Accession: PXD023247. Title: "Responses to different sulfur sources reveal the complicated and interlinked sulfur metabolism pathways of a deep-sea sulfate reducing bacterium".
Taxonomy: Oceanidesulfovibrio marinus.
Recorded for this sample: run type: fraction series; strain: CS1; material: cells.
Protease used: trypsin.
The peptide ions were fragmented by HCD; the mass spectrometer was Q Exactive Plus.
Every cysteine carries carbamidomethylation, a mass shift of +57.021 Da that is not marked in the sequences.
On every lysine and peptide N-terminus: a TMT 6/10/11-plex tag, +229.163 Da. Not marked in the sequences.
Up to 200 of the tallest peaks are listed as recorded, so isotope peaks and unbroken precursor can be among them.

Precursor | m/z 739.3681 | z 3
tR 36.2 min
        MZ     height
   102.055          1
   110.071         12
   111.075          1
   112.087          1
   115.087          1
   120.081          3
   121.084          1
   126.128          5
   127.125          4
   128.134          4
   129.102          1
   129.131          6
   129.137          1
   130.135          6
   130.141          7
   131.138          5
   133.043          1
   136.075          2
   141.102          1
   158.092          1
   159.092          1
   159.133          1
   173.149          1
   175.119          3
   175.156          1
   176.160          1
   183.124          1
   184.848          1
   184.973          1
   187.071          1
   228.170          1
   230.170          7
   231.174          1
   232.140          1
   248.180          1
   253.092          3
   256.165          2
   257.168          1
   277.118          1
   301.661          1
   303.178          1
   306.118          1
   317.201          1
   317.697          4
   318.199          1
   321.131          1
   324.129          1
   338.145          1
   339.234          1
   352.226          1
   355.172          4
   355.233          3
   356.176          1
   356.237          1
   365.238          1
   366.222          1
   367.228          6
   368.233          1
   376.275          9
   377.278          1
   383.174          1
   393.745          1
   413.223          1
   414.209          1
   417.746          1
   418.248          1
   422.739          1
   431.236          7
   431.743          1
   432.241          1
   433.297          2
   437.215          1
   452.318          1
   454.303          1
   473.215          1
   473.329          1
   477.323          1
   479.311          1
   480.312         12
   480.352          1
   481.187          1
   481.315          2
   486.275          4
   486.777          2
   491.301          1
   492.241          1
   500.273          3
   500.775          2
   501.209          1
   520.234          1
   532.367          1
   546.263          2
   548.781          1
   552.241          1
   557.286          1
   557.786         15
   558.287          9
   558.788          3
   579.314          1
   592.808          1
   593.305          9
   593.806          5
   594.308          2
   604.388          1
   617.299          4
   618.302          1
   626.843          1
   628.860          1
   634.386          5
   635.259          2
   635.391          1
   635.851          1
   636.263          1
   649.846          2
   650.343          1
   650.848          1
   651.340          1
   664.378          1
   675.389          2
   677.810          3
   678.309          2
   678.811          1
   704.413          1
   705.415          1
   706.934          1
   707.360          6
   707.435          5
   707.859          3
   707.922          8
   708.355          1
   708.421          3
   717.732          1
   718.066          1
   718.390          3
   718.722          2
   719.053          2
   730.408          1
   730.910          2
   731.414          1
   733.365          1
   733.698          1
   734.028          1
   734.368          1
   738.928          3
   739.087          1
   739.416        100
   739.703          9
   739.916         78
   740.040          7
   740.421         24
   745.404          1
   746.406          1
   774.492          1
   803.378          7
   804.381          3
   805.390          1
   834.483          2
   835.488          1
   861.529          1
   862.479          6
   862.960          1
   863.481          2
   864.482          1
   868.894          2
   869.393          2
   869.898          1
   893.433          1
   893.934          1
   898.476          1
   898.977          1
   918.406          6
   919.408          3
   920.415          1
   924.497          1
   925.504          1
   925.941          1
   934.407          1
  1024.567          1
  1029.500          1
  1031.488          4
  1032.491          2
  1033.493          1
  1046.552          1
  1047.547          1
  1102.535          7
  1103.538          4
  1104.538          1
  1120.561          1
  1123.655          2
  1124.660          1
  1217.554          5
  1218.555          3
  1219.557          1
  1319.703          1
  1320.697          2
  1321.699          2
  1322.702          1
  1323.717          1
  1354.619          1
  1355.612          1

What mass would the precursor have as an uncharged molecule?
First m/z − 1.00728, then × 3: 2215.082 Da.

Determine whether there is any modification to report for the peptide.
No, nothing to report.

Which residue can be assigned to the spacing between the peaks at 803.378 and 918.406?
gap=115.028; residue=aspartate (D); residue mass=115.027

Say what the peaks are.
- y1 +R, 175.12
- y2 +G, 232.14
- y3 +A, 303.18
- y4 +Q, 431.24
- y5 +D, 546.26
- y6 +A, 617.30
- y7 +W, 803.38
- y8 +D, 918.41
- y9 +L, 1031.49
- y10 +A, 1102.54
- y11 +D, 1217.55
- y12 +H, 1354.62
- y12++, 677.81
- y16++, 868.89
- b1 +H, 367.23
- b2 +L, 480.31
- b4 +PG, 634.39
- b4++, 317.70
- b5++ +P, 366.22
- b6 +M, 862.48
- b6++, 431.74
- b7++ +H, 500.27
- b8++ +D, 557.79
- b9++ +A, 593.31
- b10++ +L, 649.85
- b11++ +D, 707.36
- b14++ +WAD, 893.43
- y1-NH3, 158.09
- y4-H2O, 413.22
- y4-NH3, 414.21
- b6-H2O++, 422.74
- b8-H2O++, 548.78
- a1, 339.23
- a2, 452.32
- a6, 834.48
- p-H2O+++, 733.37
- internal-DA, 187.07
- internal-HD, 253.09
- internal-HDA, 324.13
- internal-PGPM, 383.17
- internal-HDAL, 437.22
- internal-PMHD, 481.19
- internal-WADQ, 501.21
- internal-PGPMH, 520.23
- internal-PGPMHD, 635.26
- immonium H, 110.07
- immonium R-NH3, 112.09
- immonium W, 159.09
- tag ion, 230.17
- tag reporter, 126.13
- tag reporter, 127.13
- tag reporter, 128.13
- tag reporter, 129.13
- tag reporter, 129.14
- tag reporter, 130.14
- tag reporter, 130.14
- tag reporter, 131.14
- immonium H M+1, 111.08
- tag ion M+1, 231.17
- b4++ M+1, 318.20
- b1 M+1, 368.23
- b6++ M+1, 432.24
- b2 M+1, 481.32
- b7++ M+1, 500.78
- b8++ M+1, 558.29
- b8++ M+2, 558.79
- b9++ M+1, 593.81
- b9++ M+2, 594.31
- y6 M+1, 618.30
- b4 M+1, 635.39
- internal-PGPMHD M+1, 636.26
- b10++ M+1, 650.34
- b10++ M+2, 650.85
- y12++ M+1, 678.31
- y12++ M+2, 678.81
- b11++ M+1, 707.86
- b11++ M+2, 708.36
- p-H2O+++ M+1, 733.70
- p-H2O+++ M+2, 734.03
- p-H2O+++ M+3, 734.37
- y7 M+1, 804.38
- y7 M+2, 805.39
- a6 M+1, 835.49
- b6 M+1, 863.48
- b6 M+2, 864.48
- y16++ M+1, 869.39
- y16++ M+2, 869.90
- b14++ M+1, 893.93
- y8 M+1, 919.41
- y8 M+2, 920.42
- y9 M+1, 1032.49
- y9 M+2, 1033.49
- y10 M+1, 1103.54
- y10 M+2, 1104.54
- y11 M+1, 1218.56
- y11 M+2, 1219.56
- y12 M+1, 1355.61

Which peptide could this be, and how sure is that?
* HLPGPMHDALDWADQAGR (confidence 0.99)

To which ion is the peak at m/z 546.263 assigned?
m/z 546.263 is due to y5, that is, the last 5 residues (DQAGR), charge 1+.

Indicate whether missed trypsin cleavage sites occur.
Missed sites: 0.

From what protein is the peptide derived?
HDOD domain-containing protein (DQK91_14645, A0A6P1ZI06), residues 328 to 345.